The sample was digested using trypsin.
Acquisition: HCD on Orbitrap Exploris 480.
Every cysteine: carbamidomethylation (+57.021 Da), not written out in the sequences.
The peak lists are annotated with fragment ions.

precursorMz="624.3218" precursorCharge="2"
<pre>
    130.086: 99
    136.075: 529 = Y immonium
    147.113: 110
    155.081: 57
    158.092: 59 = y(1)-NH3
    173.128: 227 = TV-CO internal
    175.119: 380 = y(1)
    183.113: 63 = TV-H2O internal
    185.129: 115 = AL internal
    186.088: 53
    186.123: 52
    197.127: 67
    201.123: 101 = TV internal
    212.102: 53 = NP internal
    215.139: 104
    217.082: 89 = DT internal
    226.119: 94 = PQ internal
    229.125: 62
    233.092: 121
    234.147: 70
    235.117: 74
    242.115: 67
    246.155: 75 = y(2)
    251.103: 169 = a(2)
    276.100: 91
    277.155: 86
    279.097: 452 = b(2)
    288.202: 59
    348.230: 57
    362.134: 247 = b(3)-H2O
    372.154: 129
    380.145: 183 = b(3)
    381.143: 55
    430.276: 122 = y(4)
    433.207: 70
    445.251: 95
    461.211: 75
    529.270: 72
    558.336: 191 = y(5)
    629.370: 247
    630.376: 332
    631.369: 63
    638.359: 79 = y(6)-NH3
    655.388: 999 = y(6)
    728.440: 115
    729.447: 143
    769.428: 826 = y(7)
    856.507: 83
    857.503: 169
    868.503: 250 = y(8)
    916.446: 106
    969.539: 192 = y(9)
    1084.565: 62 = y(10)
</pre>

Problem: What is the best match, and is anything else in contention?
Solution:
1. YDTVNPQALAR - 0.99

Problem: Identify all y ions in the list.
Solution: y1, y2, y4, y5, y6, y7, y8, y9 and y10.